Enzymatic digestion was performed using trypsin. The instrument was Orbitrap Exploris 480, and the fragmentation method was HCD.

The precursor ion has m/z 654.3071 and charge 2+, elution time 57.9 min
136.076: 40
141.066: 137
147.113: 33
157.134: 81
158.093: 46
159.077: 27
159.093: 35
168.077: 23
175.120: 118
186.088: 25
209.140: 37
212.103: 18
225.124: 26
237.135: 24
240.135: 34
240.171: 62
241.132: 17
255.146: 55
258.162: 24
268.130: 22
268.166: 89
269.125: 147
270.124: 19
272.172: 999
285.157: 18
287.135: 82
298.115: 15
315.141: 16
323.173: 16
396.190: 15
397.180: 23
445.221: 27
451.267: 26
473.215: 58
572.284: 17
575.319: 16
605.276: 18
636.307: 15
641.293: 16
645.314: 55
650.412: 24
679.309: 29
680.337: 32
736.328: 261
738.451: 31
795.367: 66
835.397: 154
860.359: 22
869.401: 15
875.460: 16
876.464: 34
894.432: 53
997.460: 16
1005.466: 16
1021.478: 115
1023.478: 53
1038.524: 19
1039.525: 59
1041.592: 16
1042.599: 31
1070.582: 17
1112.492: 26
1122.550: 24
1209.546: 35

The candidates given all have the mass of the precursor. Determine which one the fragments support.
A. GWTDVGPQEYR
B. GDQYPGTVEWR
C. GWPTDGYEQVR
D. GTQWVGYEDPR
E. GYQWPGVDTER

Pick D, GTQWVGYEDPR. Matched ions (b and y): 1 for A, 1 for B, 1 for C, 10 for D and 1 for E.

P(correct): 0.99
Peak identities: 136.076 immonium Y | 141.066 b2-H2O | 158.093 y1-NH3 | 159.077 b2 | 159.093 immonium W | 175.120 y1 | 255.146 y2-NH3 | 269.125 b3-H2O | 272.172 y2 | 287.135 b3 | 445.221 a4 | 473.215 b4 | 572.284 b5 | 679.309 y5 | 736.328 y6 | 835.397 y7 | 1021.478 y8